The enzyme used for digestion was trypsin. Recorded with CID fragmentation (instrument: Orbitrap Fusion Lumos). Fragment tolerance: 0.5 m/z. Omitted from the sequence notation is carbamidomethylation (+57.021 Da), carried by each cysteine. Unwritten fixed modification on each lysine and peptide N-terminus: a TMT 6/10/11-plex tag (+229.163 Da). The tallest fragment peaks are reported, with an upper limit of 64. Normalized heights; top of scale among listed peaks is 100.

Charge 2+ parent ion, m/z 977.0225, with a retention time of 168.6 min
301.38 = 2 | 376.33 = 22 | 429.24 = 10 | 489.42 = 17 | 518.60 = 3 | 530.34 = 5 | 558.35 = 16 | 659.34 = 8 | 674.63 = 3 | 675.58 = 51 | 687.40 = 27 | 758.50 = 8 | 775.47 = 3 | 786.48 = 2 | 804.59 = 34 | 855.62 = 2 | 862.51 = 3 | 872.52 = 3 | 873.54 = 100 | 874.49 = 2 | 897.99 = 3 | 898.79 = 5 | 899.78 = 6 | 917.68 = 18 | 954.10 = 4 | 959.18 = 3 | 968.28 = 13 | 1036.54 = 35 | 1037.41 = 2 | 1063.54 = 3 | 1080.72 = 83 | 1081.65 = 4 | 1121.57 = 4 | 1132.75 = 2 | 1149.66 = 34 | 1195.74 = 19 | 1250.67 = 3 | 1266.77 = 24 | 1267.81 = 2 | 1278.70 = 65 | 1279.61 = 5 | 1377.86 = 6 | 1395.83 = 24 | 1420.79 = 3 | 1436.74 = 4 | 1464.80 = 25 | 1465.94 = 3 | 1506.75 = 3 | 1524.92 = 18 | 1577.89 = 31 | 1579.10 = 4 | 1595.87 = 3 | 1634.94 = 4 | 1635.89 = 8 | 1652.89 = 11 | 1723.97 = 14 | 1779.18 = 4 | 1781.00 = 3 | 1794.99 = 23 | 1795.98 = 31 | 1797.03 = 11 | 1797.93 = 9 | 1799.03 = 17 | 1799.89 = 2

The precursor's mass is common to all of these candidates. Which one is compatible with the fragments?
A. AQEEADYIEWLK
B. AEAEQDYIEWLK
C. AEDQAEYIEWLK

A; AQEEADYIEWLK.

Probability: 0.99
Ion assignments:
376.33: y1 +K
489.42: y2 +L
675.58: y3 +W
804.59: y4 +E
917.68: y5 +I
1080.72: y6 +Y
1195.74: y7 +D
1266.77: y8 +A
1395.83: y9 +E
1524.92: y10 +E
1652.89: y11 +Q
301.38: b1 +A
429.24: b2 +Q
558.35: b3 +E
687.40: b4 +E
758.50: b5 +A
873.54: b6 +D
1036.54: b7 +Y
1149.66: b8 +I
1278.70: b9 +E
1464.80: b10 +W
1577.89: b11 +L
786.48: y4-H2O
899.78: y5-H2O
1377.86: y9-H2O
1634.94: y11-H2O
1635.89: y11-NH3
855.62: b6-H2O
1132.75: b8-NH3
530.34: a3
659.34: a4
1121.57: a8
1250.67: a9
1436.74: a10
968.28: p-H2O++
874.49: b6 13C
1037.41: b7 13C
1081.65: y6 13C
1267.81: y8 13C
1279.61: b9 13C
1465.94: b10 13C